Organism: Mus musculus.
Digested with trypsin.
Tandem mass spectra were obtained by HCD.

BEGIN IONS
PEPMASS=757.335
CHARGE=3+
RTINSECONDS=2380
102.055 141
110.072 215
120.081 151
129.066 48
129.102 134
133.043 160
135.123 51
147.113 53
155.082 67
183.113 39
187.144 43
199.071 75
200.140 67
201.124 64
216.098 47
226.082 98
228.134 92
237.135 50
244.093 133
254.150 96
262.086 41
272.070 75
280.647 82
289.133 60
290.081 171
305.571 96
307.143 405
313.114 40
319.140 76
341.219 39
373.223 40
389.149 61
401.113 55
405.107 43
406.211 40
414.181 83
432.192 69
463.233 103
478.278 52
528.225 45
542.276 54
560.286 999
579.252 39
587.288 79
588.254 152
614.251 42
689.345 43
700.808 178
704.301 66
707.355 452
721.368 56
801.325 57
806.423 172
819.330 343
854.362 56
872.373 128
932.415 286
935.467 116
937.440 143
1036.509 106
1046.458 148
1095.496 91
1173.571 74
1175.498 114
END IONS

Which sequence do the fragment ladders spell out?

The neutral mass of the precursor (m/z 757.335, 3+) is 2268.983 Da.

The y series goes from the C-terminus, and its starting value is water plus a proton (19.018):
y1 147.113: +128.095 = K
y2 307.143: +160.030 = C(+57.02)
y3 406.211: +99.068 = V
y4 463.233: +57.022 = G
y5 560.286: +97.053 = P
y6 707.355: +147.069 = F
y7 806.423: +99.068 = V
y8 935.467: +129.044 = E
y9 1095.496: +160.029 = C(+57.02)
Step from the final y ion to the whole peptide (MH+): 1174.49 = unidentified residues

The b ladder begins at 1.007 (a proton) and is read from the N-terminus:
b ion 704.301: +703.294 = unidentified residues
b ion 819.330: +115.029 = D
b ion 932.415: +113.085 = L/I
b ion 1046.458: +114.043 = N
b ion 1175.498: +129.040 = E

Partial sequence: [703.294 Da]DLNEC[+57.0215]EVFPGVC[+57.0215]K. I and L are not distinguished.

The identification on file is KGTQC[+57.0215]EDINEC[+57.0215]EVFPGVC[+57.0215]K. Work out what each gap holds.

Gap 703.294 -> KGTQC[+57.0215]E (703.296)
Whole peptide: calculated 2268.981 Da, measured 2268.983.

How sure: 99%
Peaks accounted for: 147.113 [y1], 307.143 [y2], 406.211 [y3], 463.233 [y4], 560.286 [y5], 280.647 [y5++], 707.355 [y6], 806.423 [y7], 935.467 [y8], 1095.496 [y9], 704.301 [b6], 819.330 [b7], 932.415 [b8], 1046.458 [b9], 1175.498 [b10], 588.254 [b10++], 129.102 [y1-H2O], 289.133 [y2-H2O], 801.325 [b7-H2O], 579.252 [b10-H2O++], 155.082 [internal PG], 200.140 [internal IN-CO], 216.098 [internal NE-CO], 226.082 [internal NE-H2O], 228.134 [internal IN], 244.093 [internal NE], 254.150 [internal PGV], 262.086 [internal C[+57.0215]E-CO], 272.070 [internal C[+57.0215]E-H2O], 290.081 [internal C[+57.0215]E], 389.149 [internal C[+57.0215]EV], 405.107 [internal C[+57.0215]ED], 414.181 [internal PGVC[+57.0215]], 102.055 [imm(E)], 120.081 [imm(F)], 133.043 [imm(C(cam))]